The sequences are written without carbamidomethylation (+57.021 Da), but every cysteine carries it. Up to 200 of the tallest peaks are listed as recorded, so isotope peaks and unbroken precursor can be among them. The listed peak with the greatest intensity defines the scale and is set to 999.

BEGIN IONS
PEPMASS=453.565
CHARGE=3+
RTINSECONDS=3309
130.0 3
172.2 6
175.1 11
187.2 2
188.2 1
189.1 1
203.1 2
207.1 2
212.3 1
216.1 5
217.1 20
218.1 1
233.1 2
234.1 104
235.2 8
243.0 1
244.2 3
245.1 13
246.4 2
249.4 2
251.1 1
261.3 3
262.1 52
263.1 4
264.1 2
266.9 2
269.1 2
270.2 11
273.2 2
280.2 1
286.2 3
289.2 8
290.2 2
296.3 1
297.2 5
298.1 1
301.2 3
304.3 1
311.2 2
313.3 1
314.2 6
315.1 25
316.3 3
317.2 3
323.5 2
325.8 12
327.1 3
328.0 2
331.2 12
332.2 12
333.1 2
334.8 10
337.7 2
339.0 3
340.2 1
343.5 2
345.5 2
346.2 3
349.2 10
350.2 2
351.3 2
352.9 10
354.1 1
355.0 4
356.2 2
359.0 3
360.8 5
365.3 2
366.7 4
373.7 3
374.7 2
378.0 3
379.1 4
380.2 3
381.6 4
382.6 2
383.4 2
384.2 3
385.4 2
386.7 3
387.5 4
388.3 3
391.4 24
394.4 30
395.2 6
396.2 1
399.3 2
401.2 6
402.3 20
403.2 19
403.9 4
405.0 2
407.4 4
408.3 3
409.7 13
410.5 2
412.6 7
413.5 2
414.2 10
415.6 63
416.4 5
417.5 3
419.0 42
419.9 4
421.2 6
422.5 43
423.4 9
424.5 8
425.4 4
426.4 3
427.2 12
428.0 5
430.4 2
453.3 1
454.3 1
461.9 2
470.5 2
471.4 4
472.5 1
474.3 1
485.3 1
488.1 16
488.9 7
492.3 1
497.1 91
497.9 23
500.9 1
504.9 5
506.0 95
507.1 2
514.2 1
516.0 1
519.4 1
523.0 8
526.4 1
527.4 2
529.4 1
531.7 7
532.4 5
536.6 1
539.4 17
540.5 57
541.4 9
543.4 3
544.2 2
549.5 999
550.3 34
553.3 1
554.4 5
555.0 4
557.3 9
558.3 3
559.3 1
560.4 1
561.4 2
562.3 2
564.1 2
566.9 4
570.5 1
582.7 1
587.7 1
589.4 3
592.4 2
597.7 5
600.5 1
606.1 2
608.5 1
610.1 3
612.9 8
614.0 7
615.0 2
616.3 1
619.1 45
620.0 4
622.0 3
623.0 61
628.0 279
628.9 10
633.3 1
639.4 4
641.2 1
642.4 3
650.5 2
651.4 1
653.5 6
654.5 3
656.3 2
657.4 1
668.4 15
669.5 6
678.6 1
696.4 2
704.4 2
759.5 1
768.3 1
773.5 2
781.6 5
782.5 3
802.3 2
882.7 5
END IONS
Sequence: NFSQTIEHLNR - 0.99
Modified residues: none | Theoretical neutral mass: 1357.6739 Da | Intensity explained: 56% | Bonds covered: 5 of 10 | Taxon: Mesomycoplasma hyopneumoniae | Precursor neutral mass: 1357.673 Da | Order taken from the database: Q4-T5, I6-H8, L9-R11
Marked peaks: 234.1 (a2); 262.1 (b2); 391.4 (y6++); 402.3 (y3); 415.6 (y10+++); 497.1 (y8-H2O++ or y8-NH3++); 506.0 (y8++); 540.5 (y9-H2O++); 549.5 (y9++); 623.0 (y10++)

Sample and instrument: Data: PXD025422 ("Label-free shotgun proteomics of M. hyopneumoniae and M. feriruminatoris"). Species listed for the study: Mesomycoplasma hyopneumoniae 232 and Mycoplasma feriruminatoris. The protease used was trypsin. MS/MS on LTQ Orbitrap Velos, fragmentation by CID. The fragment scans are low resolution (about ±0.5 m/z).